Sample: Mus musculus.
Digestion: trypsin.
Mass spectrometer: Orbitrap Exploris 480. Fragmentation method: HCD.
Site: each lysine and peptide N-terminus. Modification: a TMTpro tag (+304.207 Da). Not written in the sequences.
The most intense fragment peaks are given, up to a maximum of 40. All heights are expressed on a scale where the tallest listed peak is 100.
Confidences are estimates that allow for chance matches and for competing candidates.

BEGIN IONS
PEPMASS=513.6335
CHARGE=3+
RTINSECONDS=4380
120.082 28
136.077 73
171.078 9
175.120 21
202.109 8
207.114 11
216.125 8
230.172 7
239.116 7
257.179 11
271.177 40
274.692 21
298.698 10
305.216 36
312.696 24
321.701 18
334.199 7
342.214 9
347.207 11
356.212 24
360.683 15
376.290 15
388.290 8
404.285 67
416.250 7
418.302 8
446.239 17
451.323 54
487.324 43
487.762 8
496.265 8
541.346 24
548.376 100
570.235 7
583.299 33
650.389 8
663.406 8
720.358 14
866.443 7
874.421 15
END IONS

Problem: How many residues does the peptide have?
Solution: A total of 8 residues.

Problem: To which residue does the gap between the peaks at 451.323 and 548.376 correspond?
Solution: The separation is 97.053, consistent with proline (P) at residue mass 97.053.

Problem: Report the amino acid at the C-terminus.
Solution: Lysine, K.

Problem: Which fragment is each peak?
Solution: 451.323 -> y(1); 548.376 -> y(2); 274.692 -> y(2)^2; 663.406 -> y(3); 404.285 -> b(1); 541.346 -> b(2); 271.177 -> b(2)^2; 321.701 -> b(3)^2; 496.265 -> b(6)^2; 312.696 -> b(3)-18^2; 356.212 -> b(4)-18^2; 376.290 -> a(1); 239.116 -> int HT; 120.082 -> imm(F); 305.216 -> intact tag

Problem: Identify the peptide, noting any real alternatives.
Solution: {"VHTSFDPK": "90%"}

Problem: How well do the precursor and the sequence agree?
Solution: Calculation gives m/z 513.6323, hence an error of +2.4 ppm.